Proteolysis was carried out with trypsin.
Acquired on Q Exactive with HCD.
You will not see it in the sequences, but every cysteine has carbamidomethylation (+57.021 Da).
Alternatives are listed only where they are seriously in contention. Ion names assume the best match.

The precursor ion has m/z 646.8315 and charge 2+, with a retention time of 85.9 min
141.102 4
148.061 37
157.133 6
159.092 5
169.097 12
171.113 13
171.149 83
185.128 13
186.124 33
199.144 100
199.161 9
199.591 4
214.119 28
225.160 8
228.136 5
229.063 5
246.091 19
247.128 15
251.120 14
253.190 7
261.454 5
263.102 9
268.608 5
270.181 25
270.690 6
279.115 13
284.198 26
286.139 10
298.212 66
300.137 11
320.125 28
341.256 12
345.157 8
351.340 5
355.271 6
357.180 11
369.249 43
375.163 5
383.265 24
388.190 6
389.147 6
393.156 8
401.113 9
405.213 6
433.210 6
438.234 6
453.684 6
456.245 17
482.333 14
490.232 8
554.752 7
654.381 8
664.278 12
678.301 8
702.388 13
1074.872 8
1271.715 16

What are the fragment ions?
y1 +E at 148.061 | y2 +V at 247.128 | b2 +VV at 199.144 | b3 +V at 298.212 | b4 +A at 369.249 | b5 +I at 482.333 | b7 +GD at 654.381 | a2 at 171.149 | a4 at 341.256 | AI-CO internal at 157.133 | VA internal at 171.113 | AI internal at 185.128 | NV-CO internal at 186.124 | NV internal at 214.119 | MN internal at 246.091 | FM-CO internal at 251.120 | DF internal at 263.102 | VVA internal at 270.181 | FM internal at 279.115 | VAI internal at 284.198 | IGD internal at 286.139 | GDF internal at 320.125 | MNV internal at 345.157 | VVAI internal at 383.265 | FMN internal at 393.156 | IGDF internal at 433.210

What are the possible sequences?
VVVAIGDFMNVE
ID confidence: almost certain, 99%
Next best: n/a

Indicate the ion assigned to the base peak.
Assignment for m/z 199.144: b2, i.e. the first 2 residues (VV), charge 1+.

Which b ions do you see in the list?
b2, b3, b4, b5 and b7.

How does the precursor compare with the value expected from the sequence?
The m/z should be 646.8314 in theory, so the error is +0.2 ppm.

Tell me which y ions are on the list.
y1 and y2.